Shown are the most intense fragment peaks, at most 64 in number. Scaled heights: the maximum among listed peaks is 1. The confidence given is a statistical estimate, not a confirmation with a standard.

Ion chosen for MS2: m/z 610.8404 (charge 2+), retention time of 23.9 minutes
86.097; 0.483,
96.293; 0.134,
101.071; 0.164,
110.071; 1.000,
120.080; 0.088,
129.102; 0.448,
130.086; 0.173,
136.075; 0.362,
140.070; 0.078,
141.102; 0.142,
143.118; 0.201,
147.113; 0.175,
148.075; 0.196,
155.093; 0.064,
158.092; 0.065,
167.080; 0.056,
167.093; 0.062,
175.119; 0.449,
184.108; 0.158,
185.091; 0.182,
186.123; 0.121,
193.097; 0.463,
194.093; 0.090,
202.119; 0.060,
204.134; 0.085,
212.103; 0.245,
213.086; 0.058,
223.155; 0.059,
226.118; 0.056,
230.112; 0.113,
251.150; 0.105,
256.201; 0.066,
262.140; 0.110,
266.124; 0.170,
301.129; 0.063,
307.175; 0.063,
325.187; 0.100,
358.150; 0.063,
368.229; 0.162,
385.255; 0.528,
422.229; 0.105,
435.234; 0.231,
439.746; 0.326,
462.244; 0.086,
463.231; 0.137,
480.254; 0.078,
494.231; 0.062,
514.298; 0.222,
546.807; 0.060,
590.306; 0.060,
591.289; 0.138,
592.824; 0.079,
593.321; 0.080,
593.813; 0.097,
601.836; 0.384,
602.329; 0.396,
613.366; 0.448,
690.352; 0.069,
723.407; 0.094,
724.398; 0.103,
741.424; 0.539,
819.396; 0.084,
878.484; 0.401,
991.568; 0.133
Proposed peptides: {"QTLHQVEPLR": "99%"}
PTMs: none | Formula: C53H89N17O16 | Bonds covered: 8 of 9 | Source protein: Phenylacetic acid degradation protein PaaY (paaY, P77181) | Location: 168-177 | Organism: Escherichia coli | Measured neutral mass: 1219.666 Da
Identified fragments: imm(H) = 110.071 | y6 = 741.424 | y3 = 385.255 | imm(L/I) = 86.097 | y1 = 175.119 | y5 = 613.366 | y7 = 878.484 | precursor-NH3²⁺ = 602.329 | precursor-H2O²⁺ = 601.836 | y7²⁺ = 439.746 | b2-H2O = 212.103 | y4 = 514.298 | HQ internal = 266.124 | a1 = 101.071 | y3-NH3 = 368.229 | b5-NH3 = 591.289 | b4-NH3 = 463.231 | y8 = 991.568 | b2 = 230.112 | LH internal = 251.150 | y6-NH3 = 724.398 | b3-H2O = 325.187 | y6-H2O = 723.407 | b4-H2O = 462.244 | b7-NH3 = 819.396 | b4 = 480.254 | b6-NH3 = 690.352 | y1-NH3 = 158.092 | HQVE internal = 494.231 | y9²⁺ = 546.807 | a2 = 202.119 | b5-H2O = 590.306 | LH-CO internal = 223.155 | b2-NH3 = 213.086

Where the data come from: The sample is from Escherichia coli. Proteins were cut into peptides with trypsin. Precursors were fragmented using HCD; instrument: Q Exactive.